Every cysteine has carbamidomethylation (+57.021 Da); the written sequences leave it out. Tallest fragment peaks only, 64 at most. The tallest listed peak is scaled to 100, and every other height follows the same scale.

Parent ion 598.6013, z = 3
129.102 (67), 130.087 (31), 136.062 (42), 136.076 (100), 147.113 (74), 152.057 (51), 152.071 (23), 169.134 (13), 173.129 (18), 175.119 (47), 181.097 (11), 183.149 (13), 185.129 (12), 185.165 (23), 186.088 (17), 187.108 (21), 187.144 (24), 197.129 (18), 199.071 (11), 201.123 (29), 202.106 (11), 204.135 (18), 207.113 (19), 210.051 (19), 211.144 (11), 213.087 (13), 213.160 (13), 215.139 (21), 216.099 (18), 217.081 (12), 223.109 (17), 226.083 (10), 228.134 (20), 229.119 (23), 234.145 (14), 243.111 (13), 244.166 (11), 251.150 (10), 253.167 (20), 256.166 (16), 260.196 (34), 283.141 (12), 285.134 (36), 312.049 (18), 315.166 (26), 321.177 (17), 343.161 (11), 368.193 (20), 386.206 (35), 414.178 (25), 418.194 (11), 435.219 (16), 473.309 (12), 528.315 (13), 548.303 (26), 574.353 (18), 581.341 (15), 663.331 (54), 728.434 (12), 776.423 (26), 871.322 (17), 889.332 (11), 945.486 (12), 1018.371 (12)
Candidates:
- FHESADDSEIDLNSSK	99%
Formula: C74H112N20O32
Cleavages seen: 10 of 15
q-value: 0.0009
Protein match: Sun domain-containing protein 1 (sun-1, Q20924)
Protein positions: 55-70
Organism: Caenorhabditis elegans
Observed mass: 1792.782 Da
Stretches of unproven order: F1-H2, S4-S8
Assignments:
147.11	y1+
129.10	y1-H2O+
663.33	y6+
285.13	b2+
130.09	y1-NH3+
315.17	internal-LNS
548.30	y5+
414.18	b3+
871.32	b8-H2O+
321.18	y3+
435.22	y4+
234.15	y2+
1018.37	b9+
889.33	b8+
418.19	y4-NH3+
343.16	internal-DLN

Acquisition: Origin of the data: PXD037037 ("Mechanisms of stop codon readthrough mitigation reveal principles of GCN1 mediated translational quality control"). Species listed for the study: Caenorhabditis elegans and Homo sapiens. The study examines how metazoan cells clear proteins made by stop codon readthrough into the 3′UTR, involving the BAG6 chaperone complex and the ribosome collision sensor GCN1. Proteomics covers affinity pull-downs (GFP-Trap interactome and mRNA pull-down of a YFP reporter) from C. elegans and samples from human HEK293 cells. The digestion used trypsin. Precursors were fragmented using HCD; instrument: Q Exactive HF.